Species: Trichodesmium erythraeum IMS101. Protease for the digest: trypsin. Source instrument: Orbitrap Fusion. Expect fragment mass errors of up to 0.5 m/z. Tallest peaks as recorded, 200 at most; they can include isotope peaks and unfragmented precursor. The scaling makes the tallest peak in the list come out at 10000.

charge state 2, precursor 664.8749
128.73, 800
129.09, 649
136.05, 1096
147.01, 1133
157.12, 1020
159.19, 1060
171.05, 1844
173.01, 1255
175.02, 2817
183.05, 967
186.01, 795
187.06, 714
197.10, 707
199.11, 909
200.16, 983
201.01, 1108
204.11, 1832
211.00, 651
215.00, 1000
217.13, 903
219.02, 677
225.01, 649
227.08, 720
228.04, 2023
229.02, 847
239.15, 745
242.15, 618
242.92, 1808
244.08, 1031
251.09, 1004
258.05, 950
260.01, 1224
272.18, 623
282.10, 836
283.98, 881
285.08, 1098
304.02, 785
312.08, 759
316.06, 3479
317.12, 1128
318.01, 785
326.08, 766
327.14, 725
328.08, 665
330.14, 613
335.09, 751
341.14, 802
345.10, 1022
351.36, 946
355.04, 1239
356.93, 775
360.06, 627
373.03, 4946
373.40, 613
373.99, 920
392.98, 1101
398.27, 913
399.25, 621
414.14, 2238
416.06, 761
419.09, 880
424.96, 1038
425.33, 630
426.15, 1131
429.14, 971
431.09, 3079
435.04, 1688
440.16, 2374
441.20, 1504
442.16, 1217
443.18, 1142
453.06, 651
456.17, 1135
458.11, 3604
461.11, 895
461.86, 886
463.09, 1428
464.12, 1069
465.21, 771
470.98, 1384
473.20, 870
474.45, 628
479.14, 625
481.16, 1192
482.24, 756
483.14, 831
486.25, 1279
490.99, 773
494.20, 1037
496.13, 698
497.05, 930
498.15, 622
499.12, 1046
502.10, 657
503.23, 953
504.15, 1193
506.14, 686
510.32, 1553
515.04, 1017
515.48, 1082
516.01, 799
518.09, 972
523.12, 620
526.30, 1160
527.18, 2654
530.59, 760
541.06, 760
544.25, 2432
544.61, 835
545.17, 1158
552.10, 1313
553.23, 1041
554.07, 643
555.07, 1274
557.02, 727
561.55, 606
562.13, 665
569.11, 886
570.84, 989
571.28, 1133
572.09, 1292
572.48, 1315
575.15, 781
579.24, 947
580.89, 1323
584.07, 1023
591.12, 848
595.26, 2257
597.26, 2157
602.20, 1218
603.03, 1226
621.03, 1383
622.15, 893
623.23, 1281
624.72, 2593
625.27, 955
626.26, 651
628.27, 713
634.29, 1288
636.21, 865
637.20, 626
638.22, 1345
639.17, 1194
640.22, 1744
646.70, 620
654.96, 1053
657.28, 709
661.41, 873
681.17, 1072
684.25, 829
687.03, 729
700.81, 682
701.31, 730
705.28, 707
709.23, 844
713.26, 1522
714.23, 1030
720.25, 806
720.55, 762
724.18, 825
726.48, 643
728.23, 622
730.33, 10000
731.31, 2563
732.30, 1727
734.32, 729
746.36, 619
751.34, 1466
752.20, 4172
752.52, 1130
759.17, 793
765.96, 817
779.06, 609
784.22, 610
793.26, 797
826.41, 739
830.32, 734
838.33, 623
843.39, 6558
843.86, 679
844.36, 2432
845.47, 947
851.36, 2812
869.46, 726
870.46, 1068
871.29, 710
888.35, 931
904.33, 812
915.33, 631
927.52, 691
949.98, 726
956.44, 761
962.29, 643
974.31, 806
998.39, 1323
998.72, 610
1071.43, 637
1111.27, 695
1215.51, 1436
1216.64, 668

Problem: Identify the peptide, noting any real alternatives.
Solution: LGSDILGELNLGK (99%)

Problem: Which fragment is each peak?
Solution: 147.01 (y1 +K); 204.11 (y2 +G); 317.12 (y3 +L); 431.09 (y4 +N); 544.25 (y5 +L); 730.33 (y7 +GE); 843.39 (y8 +L); 956.44 (y9 +I); 1071.43 (y10 +D); 1215.51 (y12 +GS); 171.05 (b2 +LG); 258.05 (b3 +S); 373.03 (b4 +D); 486.25 (b5 +I); 186.01 (y2-H2O); 414.14 (y4-NH3); 526.30 (y5-H2O); 713.26 (y7-NH3); 826.41 (y8-NH3); 355.04 (b4-H2O); 638.22 (b7-H2O); 345.10 (a4); 458.11 (a5); 628.27 (a7); 731.31 (y7+i); 1216.64 (y12+i)

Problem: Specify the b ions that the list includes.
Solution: b2, b3, b4 and b5.